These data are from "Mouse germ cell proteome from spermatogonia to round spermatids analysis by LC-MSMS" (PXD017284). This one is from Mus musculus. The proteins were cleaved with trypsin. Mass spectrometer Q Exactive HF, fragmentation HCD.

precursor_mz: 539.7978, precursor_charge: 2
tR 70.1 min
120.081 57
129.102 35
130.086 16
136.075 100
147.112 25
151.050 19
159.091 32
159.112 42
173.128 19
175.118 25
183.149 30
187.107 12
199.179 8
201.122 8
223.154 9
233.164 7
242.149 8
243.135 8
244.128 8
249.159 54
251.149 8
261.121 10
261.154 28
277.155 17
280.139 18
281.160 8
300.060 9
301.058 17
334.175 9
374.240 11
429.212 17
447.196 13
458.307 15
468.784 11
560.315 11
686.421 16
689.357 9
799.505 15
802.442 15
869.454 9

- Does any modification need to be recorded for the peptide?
  No, none.

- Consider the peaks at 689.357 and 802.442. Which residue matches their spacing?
  Difference 113.085, in line with leucine or isoleucine (L/I) (residue mass 113.084).

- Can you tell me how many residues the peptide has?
  It has 8 residues.

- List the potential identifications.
  LYLEWINK
Conf.: 99%

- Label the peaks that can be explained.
  y(1) +K = 147.112, y(2) +N = 261.154, y(3) +I = 374.240, y(4) +W = 560.315, y(5) +E = 689.357, y(6) +L = 802.442, b(2) +LY = 277.155, y(1)-H2O = 129.102, y(1)-NH3 = 130.086, y(2)-NH3 = 244.128, a(2) = 249.159, internal LE = 243.135, internal LEW = 429.212, imm. Y = 136.075, imm. W = 159.091